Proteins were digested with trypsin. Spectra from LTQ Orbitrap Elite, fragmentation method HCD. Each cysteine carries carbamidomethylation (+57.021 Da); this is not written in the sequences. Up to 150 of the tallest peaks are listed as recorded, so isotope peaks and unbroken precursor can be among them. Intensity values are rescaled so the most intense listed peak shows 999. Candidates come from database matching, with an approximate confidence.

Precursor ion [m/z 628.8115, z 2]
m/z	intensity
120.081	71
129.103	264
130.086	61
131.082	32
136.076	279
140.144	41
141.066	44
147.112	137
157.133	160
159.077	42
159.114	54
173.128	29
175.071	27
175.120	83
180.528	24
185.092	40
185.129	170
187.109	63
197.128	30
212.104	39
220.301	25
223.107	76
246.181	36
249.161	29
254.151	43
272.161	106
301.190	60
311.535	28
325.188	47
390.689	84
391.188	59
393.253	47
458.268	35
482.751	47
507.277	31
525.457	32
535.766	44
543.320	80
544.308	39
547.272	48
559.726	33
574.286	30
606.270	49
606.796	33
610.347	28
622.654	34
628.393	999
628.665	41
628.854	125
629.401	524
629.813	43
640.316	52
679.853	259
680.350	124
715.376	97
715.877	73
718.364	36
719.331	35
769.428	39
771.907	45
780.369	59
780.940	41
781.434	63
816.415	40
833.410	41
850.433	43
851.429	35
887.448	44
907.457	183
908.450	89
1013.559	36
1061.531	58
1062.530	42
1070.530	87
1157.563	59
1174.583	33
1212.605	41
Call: VSYGDNEVFVK (confidence 99%)
Molecular formula: C57H85N13O19
Calculated monoisotopic mass: 1255.6085 Da
Intensity explained: 24%
Backbone bonds with an ion: 7 of 10
Neutral mass: 1255.608 Da
Stretches of unproven order: D5-V8
Matched peaks: 147.112 = y1, 246.181 = y2, 393.253 = y3, 850.433 = y7, 907.457 = y8, 1070.530 = y9, 535.766 = y9++, 1157.563 = y10, 187.109 = b2, 129.103 = y1-H2O, 130.086 = y1-NH3, 718.364 = y6-NH3, 833.410 = y7-NH3, 159.114 = a2, 120.081 = imm(F), 136.076 = imm(Y), 851.429 = y7 isotope